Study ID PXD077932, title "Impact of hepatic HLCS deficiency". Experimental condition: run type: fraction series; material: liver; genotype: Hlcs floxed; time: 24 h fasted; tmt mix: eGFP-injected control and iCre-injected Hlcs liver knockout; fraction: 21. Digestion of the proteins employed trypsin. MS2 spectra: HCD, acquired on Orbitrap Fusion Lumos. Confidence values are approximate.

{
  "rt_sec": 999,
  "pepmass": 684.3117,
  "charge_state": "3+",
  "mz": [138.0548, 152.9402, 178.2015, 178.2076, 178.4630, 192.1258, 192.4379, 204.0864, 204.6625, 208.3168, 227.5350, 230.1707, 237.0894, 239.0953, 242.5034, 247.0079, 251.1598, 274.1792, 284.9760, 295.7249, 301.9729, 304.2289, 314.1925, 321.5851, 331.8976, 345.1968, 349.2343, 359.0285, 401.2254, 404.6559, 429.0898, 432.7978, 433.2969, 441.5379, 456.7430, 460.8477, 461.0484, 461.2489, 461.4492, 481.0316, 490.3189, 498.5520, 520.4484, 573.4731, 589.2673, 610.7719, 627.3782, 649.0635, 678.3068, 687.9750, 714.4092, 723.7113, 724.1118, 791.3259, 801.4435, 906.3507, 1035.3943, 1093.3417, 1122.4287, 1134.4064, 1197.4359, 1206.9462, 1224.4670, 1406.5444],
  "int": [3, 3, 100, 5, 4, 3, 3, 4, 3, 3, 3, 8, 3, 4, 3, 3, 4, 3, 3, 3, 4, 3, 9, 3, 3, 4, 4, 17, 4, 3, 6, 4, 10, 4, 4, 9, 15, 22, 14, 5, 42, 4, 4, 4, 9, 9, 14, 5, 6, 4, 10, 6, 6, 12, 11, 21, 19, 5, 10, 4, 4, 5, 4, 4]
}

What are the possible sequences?
[+229.1629]-DEDSDDESQSSHGGK[+229.1629] (99%)

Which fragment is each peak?
m/z 230.1707: cleaved tag
m/z 314.1925: y4(2+)
m/z 345.1968: b1
m/z 401.2254: y6(2+)
m/z 433.2969: y2
m/z 456.7430: y7-17(2+)
m/z 490.3189: y3
m/z 589.2673: b3
m/z 627.3782: y4
m/z 678.3068: precursor-18(3+)
m/z 714.4092: y5
m/z 791.3259: b5
m/z 801.4435: y6
m/z 906.3507: b6
m/z 1035.3943: b7
m/z 1122.4287: b8
m/z 1406.5444: b11-18

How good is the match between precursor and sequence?
Compared with the calculated m/z (684.3116), the error amounts to +0.2 ppm.

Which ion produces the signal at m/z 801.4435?
Identity of m/z 801.4435: y6 - the last 6 residues (SSHGGK), charge 1+.

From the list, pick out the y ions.
y2, y3, y4, y5 and y6.